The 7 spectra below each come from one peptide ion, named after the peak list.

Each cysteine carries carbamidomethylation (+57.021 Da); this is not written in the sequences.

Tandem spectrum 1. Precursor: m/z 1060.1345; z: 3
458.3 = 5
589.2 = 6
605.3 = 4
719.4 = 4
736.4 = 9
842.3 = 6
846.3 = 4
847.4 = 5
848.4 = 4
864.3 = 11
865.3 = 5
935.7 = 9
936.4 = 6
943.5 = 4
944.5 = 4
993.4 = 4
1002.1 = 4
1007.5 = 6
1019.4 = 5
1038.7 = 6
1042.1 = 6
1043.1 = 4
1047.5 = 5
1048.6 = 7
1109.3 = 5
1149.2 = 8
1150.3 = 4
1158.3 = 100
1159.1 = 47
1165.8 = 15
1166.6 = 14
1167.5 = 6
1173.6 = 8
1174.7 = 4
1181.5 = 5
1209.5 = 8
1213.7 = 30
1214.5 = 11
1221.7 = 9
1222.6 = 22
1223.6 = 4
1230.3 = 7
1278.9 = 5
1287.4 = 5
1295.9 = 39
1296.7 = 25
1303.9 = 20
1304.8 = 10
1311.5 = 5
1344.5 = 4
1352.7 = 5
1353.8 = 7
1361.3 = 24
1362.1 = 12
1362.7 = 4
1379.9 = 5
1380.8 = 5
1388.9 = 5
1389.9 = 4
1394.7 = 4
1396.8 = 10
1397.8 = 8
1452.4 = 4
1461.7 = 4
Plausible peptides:
* CPEAMFQPSFLGMESSGIHETSYNSIMK (confidence 90%)
Matched intensity: 41% | Bond coverage: 10 of 27 | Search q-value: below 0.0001
Annotation:
458.3 = 5 b4
589.2 = 6 b5
605.3 = 4 n/a
719.4 = 4 n/a
736.4 = 9 b6
842.3 = 6 n/a
846.3 = 4 b7-H2O
847.4 = 5 b7-NH3
848.4 = 4 n/a
864.3 = 11 b7
865.3 = 5 b7 M+1
935.7 = 9 y17^2
936.4 = 6 n/a
943.5 = 4 n/a
944.5 = 4 n/a
993.4 = 4 n/a
1002.1 = 4 n/a
1007.5 = 6 n/a
1019.4 = 5 n/a
1038.7 = 6 n/a
1042.1 = 6 n/a
1043.1 = 4 n/a
1047.5 = 5 n/a
1048.6 = 7 b9
1109.3 = 5 n/a
1149.2 = 8 y21-H2O^2
1150.3 = 4 n/a
1158.3 = 100 y21^2
1159.1 = 47 n/a
1165.8 = 15 n/a
1166.6 = 14 n/a
1167.5 = 6 n/a
1173.6 = 8 n/a
1174.7 = 4 n/a
1181.5 = 5 n/a
1209.5 = 8 y10
1213.7 = 30 n/a
1214.5 = 11 n/a
1221.7 = 9 n/a
1222.6 = 22 n/a
1223.6 = 4 n/a
1230.3 = 7 n/a
1278.9 = 5 n/a
1287.4 = 5 n/a
1295.9 = 39 y23^2
1296.7 = 25 n/a
1303.9 = 20 n/a
1304.8 = 10 n/a
1311.5 = 5 n/a
1344.5 = 4 n/a
1352.7 = 5 n/a
1353.8 = 7 n/a
1361.3 = 24 y24^2
1362.1 = 12 n/a
1362.7 = 4 y12-NH3
1379.9 = 5 y12
1380.8 = 5 y12 M+1
1388.9 = 5 n/a
1389.9 = 4 n/a
1394.7 = 4 b25^2
1396.8 = 10 y25^2
1397.8 = 8 n/a
1452.4 = 4 n/a
1461.7 = 4 n/a

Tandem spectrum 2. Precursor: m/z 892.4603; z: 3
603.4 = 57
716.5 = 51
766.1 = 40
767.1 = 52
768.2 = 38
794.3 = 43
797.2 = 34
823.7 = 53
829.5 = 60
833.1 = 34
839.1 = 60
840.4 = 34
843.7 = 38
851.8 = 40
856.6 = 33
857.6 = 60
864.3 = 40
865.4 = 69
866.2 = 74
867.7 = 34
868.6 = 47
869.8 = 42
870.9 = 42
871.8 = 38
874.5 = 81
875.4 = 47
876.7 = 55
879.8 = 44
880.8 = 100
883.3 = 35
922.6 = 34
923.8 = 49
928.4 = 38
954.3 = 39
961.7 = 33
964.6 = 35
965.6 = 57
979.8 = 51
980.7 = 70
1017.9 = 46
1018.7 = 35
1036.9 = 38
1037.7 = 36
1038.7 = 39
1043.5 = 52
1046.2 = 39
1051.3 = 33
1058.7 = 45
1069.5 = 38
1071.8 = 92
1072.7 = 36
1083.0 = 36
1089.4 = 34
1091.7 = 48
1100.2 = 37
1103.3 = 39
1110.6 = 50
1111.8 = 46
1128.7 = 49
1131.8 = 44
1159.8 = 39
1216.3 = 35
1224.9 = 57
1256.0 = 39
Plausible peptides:
* ILILDEATAAVDM(+15.99)ETDELIQNTIK (confidence 90%)
Matched intensity: 12% | Bond coverage: 6 of 23 | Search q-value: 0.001
Annotation:
603.4 = 57 y5
716.5 = 51 y6
766.1 = 40 n/a
767.1 = 52 n/a
768.2 = 38 n/a
794.3 = 43 n/a
797.2 = 34 n/a
823.7 = 53 n/a
829.5 = 60 y7
833.1 = 34 y14^2
839.1 = 60 n/a
840.4 = 34 n/a
843.7 = 38 n/a
851.8 = 40 n/a
856.6 = 33 n/a
857.6 = 60 n/a
864.3 = 40 n/a
865.4 = 69 n/a
866.2 = 74 n/a
867.7 = 34 n/a
868.6 = 47 y15^2
869.8 = 42 n/a
870.9 = 42 n/a
871.8 = 38 n/a
874.5 = 81 n/a
875.4 = 47 n/a
876.7 = 55 n/a
879.8 = 44 n/a
880.8 = 100 n/a
883.3 = 35 n/a
922.6 = 34 n/a
923.8 = 49 n/a
928.4 = 38 n/a
954.3 = 39 n/a
961.7 = 33 n/a
964.6 = 35 n/a
965.6 = 57 n/a
979.8 = 51 n/a
980.7 = 70 b18^2
1017.9 = 46 n/a
1018.7 = 35 n/a
1036.9 = 38 n/a
1037.7 = 36 n/a
1038.7 = 39 n/a
1043.5 = 52 n/a
1046.2 = 39 n/a
1051.3 = 33 n/a
1058.7 = 45 n/a
1069.5 = 38 n/a
1071.8 = 92 n/a
1072.7 = 36 n/a
1083.0 = 36 n/a
1089.4 = 34 n/a
1091.7 = 48 n/a
1100.2 = 37 n/a
1103.3 = 39 n/a
1110.6 = 50 b11
1111.8 = 46 n/a
1128.7 = 49 n/a
1131.8 = 44 n/a
1159.8 = 39 n/a
1216.3 = 35 n/a
1224.9 = 57 n/a
1256.0 = 39 n/a

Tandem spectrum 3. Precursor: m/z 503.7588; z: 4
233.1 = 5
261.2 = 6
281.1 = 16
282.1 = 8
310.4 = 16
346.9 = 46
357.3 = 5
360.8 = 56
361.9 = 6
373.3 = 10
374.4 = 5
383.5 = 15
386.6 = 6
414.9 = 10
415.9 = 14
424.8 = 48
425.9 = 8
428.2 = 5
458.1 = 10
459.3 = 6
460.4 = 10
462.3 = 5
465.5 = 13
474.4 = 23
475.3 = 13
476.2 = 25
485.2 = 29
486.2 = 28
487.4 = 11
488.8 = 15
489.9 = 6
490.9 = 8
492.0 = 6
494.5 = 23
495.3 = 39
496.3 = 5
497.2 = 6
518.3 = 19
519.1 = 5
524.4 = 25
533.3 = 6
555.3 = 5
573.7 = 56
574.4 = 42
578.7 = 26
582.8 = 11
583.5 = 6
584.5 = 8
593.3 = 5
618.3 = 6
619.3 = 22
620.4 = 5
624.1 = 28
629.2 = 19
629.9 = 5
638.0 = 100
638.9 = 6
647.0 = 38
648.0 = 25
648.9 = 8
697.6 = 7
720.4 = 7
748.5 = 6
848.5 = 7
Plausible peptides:
* FLSQPFQVAEVFTGQEGK (confidence 99%)
Matched intensity: 43% | Bond coverage: 9 of 17 | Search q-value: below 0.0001
Annotation:
233.1 = 5 a2
261.2 = 6 b2
281.1 = 16 n/a
282.1 = 8 n/a
310.4 = 16 y6^2
346.9 = 46 n/a
357.3 = 5 n/a
360.8 = 56 b6^2
361.9 = 6 n/a
373.3 = 10 n/a
374.4 = 5 n/a
383.5 = 15 n/a
386.6 = 6 n/a
414.9 = 10 n/a
415.9 = 14 n/a
424.8 = 48 b7^2
425.9 = 8 n/a
428.2 = 5 n/a
458.1 = 10 n/a
459.3 = 6 n/a
460.4 = 10 n/a
462.3 = 5 n/a
465.5 = 13 n/a
474.4 = 23 n/a
475.3 = 13 n/a
476.2 = 25 b4
485.2 = 29 n/a
486.2 = 28 n/a
487.4 = 11 n/a
488.8 = 15 n/a
489.9 = 6 n/a
490.9 = 8 n/a
492.0 = 6 n/a
494.5 = 23 n/a
495.3 = 39 n/a
496.3 = 5 n/a
497.2 = 6 n/a
518.3 = 19 y5
519.1 = 5 y5 M+1
524.4 = 25 y10-H2O^2
533.3 = 6 y10^2
555.3 = 5 b5-H2O
573.7 = 56 n/a
574.4 = 42 b10^2
578.7 = 26 n/a
582.8 = 11 y11^2
583.5 = 6 n/a
584.5 = 8 n/a
593.3 = 5 n/a
618.3 = 6 n/a
619.3 = 22 y6
620.4 = 5 y6 M+1
624.1 = 28 b11^2
629.2 = 19 n/a
629.9 = 5 n/a
638.0 = 100 y12-H2O^2
638.9 = 6 n/a
647.0 = 38 y12^2
648.0 = 25 n/a
648.9 = 8 n/a
697.6 = 7 n/a
720.4 = 7 n/a
748.5 = 6 n/a
848.5 = 7 n/a

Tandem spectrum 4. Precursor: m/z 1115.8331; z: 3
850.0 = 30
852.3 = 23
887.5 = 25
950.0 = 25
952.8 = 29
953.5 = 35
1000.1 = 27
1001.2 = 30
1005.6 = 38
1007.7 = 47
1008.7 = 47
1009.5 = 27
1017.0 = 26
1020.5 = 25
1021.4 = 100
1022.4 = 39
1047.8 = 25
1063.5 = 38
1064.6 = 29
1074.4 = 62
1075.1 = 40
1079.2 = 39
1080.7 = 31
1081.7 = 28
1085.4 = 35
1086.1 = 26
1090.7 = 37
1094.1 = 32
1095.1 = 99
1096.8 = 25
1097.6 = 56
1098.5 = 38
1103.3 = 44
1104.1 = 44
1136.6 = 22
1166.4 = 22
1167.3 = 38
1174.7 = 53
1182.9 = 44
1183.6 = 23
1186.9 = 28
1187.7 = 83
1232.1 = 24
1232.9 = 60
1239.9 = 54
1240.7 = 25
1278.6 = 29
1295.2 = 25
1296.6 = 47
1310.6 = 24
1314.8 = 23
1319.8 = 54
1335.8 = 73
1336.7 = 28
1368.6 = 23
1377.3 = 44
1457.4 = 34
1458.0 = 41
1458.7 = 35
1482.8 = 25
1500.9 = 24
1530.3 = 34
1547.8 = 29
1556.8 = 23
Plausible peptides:
* ESESCDCLQGFQMTHSLGGGTGSGMGTLLISK (confidence 90%)
Matched intensity: 23% | Bond coverage: 12 of 31 | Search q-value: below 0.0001
Annotation:
850.0 = 30 n/a
852.3 = 23 n/a
887.5 = 25 y19^2
950.0 = 25 n/a
952.8 = 29 n/a
953.5 = 35 y20^2
1000.1 = 27 n/a
1001.2 = 30 n/a
1005.6 = 38 n/a
1007.7 = 47 n/a
1008.7 = 47 n/a
1009.5 = 27 n/a
1017.0 = 26 y21^2
1020.5 = 25 n/a
1021.4 = 100 n/a
1022.4 = 39 n/a
1047.8 = 25 n/a
1063.5 = 38 y11
1064.6 = 29 y11 M+1
1074.4 = 62 n/a
1075.1 = 40 n/a
1079.2 = 39 n/a
1080.7 = 31 n/a
1081.7 = 28 n/a
1085.4 = 35 n/a
1086.1 = 26 n/a
1090.7 = 37 y22^2
1094.1 = 32 n/a
1095.1 = 99 n/a
1096.8 = 25 n/a
1097.6 = 56 n/a
1098.5 = 38 n/a
1103.3 = 44 n/a
1104.1 = 44 n/a
1136.6 = 22 n/a
1166.4 = 22 b10
1167.3 = 38 n/a
1174.7 = 53 n/a
1182.9 = 44 n/a
1183.6 = 23 n/a
1186.9 = 28 n/a
1187.7 = 83 n/a
1232.1 = 24 n/a
1232.9 = 60 n/a
1239.9 = 54 y25^2
1240.7 = 25 n/a
1278.6 = 29 y14
1295.2 = 25 n/a
1296.6 = 47 n/a
1310.6 = 24 n/a
1314.8 = 23 n/a
1319.8 = 54 y26^2
1335.8 = 73 y15
1336.7 = 28 n/a
1368.6 = 23 n/a
1377.3 = 44 y27^2
1457.4 = 34 y28^2
1458.0 = 41 n/a
1458.7 = 35 n/a
1482.8 = 25 n/a
1500.9 = 24 y29^2
1530.3 = 34 n/a
1547.8 = 29 b30-H2O^2
1556.8 = 23 n/a

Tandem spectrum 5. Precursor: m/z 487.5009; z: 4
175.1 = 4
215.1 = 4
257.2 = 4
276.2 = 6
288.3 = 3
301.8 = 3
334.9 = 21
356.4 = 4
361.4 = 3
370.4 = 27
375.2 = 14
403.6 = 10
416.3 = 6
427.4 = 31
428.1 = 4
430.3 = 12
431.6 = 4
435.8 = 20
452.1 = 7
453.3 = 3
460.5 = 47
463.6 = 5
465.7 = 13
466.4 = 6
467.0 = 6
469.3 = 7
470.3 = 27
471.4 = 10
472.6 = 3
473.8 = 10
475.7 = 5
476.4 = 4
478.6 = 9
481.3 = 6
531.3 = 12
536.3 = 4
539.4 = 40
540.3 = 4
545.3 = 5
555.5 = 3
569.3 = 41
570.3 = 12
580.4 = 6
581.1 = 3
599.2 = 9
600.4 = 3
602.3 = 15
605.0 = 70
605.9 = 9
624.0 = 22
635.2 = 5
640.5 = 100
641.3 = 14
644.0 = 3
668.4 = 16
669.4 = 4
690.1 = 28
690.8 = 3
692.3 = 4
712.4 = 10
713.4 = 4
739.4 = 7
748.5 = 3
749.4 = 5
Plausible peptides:
* REPSVVAMIYPFTGDHK (confidence 90%)
Matched intensity: 59% | Bond coverage: 5 of 16 | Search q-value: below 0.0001
Annotation:
175.1 = 4 n/a
215.1 = 4 n/a
257.2 = 4 n/a
276.2 = 6 n/a
288.3 = 3 n/a
301.8 = 3 n/a
334.9 = 21 b6^2
356.4 = 4 n/a
361.4 = 3 n/a
370.4 = 27 b7^2
375.2 = 14 n/a
403.6 = 10 y10^3
416.3 = 6 n/a
427.4 = 31 n/a
428.1 = 4 n/a
430.3 = 12 n/a
431.6 = 4 n/a
435.8 = 20 b8^2
452.1 = 7 n/a
453.3 = 3 n/a
460.5 = 47 y12^3
463.6 = 5 n/a
465.7 = 13 n/a
466.4 = 6 n/a
467.0 = 6 n/a
469.3 = 7 n/a
470.3 = 27 b4
471.4 = 10 b4 M+1
472.6 = 3 n/a
473.8 = 10 y8-H2O^2
475.7 = 5 n/a
476.4 = 4 n/a
478.6 = 9 n/a
481.3 = 6 n/a
531.3 = 12 n/a
536.3 = 4 n/a
539.4 = 40 y9^2
540.3 = 4 n/a
545.3 = 5 n/a
555.5 = 3 n/a
569.3 = 41 b5
570.3 = 12 b5 M+1
580.4 = 6 n/a
581.1 = 3 n/a
599.2 = 9 n/a
600.4 = 3 n/a
602.3 = 15 n/a
605.0 = 70 y10^2
605.9 = 9 n/a
624.0 = 22 n/a
635.2 = 5 n/a
640.5 = 100 y11^2
641.3 = 14 n/a
644.0 = 3 n/a
668.4 = 16 b6
669.4 = 4 b6 M+1
690.1 = 28 y12^2
690.8 = 3 n/a
692.3 = 4 n/a
712.4 = 10 n/a
713.4 = 4 n/a
739.4 = 7 n/a
748.5 = 3 n/a
749.4 = 5 n/a

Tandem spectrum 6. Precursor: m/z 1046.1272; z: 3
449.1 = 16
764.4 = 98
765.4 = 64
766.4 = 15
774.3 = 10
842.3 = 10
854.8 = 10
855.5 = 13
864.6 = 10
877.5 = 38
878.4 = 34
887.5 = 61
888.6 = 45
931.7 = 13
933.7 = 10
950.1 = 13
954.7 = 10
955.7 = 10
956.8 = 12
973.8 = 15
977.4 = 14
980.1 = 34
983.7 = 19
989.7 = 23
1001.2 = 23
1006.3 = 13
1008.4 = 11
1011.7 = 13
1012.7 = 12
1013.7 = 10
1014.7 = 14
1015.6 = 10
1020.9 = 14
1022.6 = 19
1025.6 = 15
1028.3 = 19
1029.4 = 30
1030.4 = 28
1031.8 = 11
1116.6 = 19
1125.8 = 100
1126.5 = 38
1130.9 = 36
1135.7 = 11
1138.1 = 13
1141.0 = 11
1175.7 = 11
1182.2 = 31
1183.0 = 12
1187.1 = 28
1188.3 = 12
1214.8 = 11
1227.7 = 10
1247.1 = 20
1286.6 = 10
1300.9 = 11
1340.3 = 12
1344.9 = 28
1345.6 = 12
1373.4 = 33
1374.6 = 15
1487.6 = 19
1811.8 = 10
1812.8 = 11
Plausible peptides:
* YWVPVELPEDAEEGEEEEELPEEDFK (confidence 90%)
Matched intensity: 38% | Bond coverage: 9 of 25 | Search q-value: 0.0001
Annotation:
449.1 = 16 b3
764.4 = 98 y6
765.4 = 64 n/a
766.4 = 15 n/a
774.3 = 10 b6
842.3 = 10 n/a
854.8 = 10 y14^2
855.5 = 13 n/a
864.6 = 10 n/a
877.5 = 38 y7
878.4 = 34 n/a
887.5 = 61 b7
888.6 = 45 n/a
931.7 = 13 n/a
933.7 = 10 n/a
950.1 = 13 n/a
954.7 = 10 n/a
955.7 = 10 n/a
956.8 = 12 n/a
973.8 = 15 n/a
977.4 = 14 n/a
980.1 = 34 n/a
983.7 = 19 n/a
989.7 = 23 n/a
1001.2 = 23 n/a
1006.3 = 13 y8
1008.4 = 11 n/a
1011.7 = 13 n/a
1012.7 = 12 n/a
1013.7 = 10 n/a
1014.7 = 14 n/a
1015.6 = 10 n/a
1020.9 = 14 n/a
1022.6 = 19 n/a
1025.6 = 15 n/a
1028.3 = 19 n/a
1029.4 = 30 n/a
1030.4 = 28 n/a
1031.8 = 11 n/a
1116.6 = 19 y19-H2O^2
1125.8 = 100 y19^2
1126.5 = 38 n/a
1130.9 = 36 b19^2
1135.7 = 11 y9
1138.1 = 13 n/a
1141.0 = 11 n/a
1175.7 = 11 n/a
1182.2 = 31 y20^2
1183.0 = 12 n/a
1187.1 = 28 b20^2
1188.3 = 12 n/a
1214.8 = 11 n/a
1227.7 = 10 n/a
1247.1 = 20 n/a
1286.6 = 10 n/a
1300.9 = 11 n/a
1340.3 = 12 n/a
1344.9 = 28 y23^2
1345.6 = 12 n/a
1373.4 = 33 n/a
1374.6 = 15 n/a
1487.6 = 19 y25^2
1811.8 = 10 n/a
1812.8 = 11 n/a

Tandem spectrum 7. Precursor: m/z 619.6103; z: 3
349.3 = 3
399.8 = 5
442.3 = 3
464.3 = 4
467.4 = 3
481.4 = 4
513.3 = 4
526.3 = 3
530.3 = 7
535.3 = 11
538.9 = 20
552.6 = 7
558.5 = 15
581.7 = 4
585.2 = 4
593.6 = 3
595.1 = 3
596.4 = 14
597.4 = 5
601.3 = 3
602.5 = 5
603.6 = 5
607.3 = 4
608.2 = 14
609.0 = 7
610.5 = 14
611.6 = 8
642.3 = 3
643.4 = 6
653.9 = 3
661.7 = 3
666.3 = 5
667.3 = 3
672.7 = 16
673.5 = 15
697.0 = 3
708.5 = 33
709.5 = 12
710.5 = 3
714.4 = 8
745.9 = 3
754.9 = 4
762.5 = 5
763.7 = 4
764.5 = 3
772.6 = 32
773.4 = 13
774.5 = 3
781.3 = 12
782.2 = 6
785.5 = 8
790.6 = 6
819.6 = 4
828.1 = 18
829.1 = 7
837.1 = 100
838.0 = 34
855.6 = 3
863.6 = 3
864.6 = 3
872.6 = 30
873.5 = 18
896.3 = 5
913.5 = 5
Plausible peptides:
* LAEQAERYDDMADAMK (confidence 99%)
Matched intensity: 53% | Bond coverage: 12 of 15 | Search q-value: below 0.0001
Annotation:
349.3 = 3 y3
399.8 = 5 n/a
442.3 = 3 b4
464.3 = 4 y4
467.4 = 3 n/a
481.4 = 4 n/a
513.3 = 4 b5
526.3 = 3 n/a
530.3 = 7 n/a
535.3 = 11 y5
538.9 = 20 b9^2
552.6 = 7 n/a
558.5 = 15 y14^3
581.7 = 4 n/a
585.2 = 4 n/a
593.6 = 3 n/a
595.1 = 3 n/a
596.4 = 14 b10^2
597.4 = 5 n/a
601.3 = 3 n/a
602.5 = 5 n/a
603.6 = 5 n/a
607.3 = 4 n/a
608.2 = 14 y10^2
609.0 = 7 n/a
610.5 = 14 n/a
611.6 = 8 n/a
642.3 = 3 b6
643.4 = 6 n/a
653.9 = 3 n/a
661.7 = 3 n/a
666.3 = 5 y6
667.3 = 3 n/a
672.7 = 16 y11^2
673.5 = 15 n/a
697.0 = 3 n/a
708.5 = 33 y12^2
709.5 = 12 n/a
710.5 = 3 n/a
714.4 = 8 n/a
745.9 = 3 n/a
754.9 = 4 n/a
762.5 = 5 n/a
763.7 = 4 n/a
764.5 = 3 n/a
772.6 = 32 y13^2
773.4 = 13 n/a
774.5 = 3 n/a
781.3 = 12 y7
782.2 = 6 y7 M+1
785.5 = 8 n/a
790.6 = 6 n/a
819.6 = 4 n/a
828.1 = 18 n/a
829.1 = 7 n/a
837.1 = 100 y14^2
838.0 = 34 n/a
855.6 = 3 n/a
863.6 = 3 n/a
864.6 = 3 n/a
872.6 = 30 y15^2
873.5 = 18 n/a
896.3 = 5 y8
913.5 = 5 n/a

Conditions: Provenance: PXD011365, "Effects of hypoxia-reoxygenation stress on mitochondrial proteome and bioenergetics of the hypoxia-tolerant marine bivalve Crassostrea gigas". Organism: Magallana gigas. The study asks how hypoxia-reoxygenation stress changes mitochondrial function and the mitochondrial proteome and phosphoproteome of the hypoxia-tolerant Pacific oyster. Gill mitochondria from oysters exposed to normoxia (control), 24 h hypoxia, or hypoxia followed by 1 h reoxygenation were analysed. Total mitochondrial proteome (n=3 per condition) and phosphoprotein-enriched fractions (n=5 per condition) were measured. The sample was digested using trypsin. Fragment masses are of low resolution, good to about 0.5 m/z.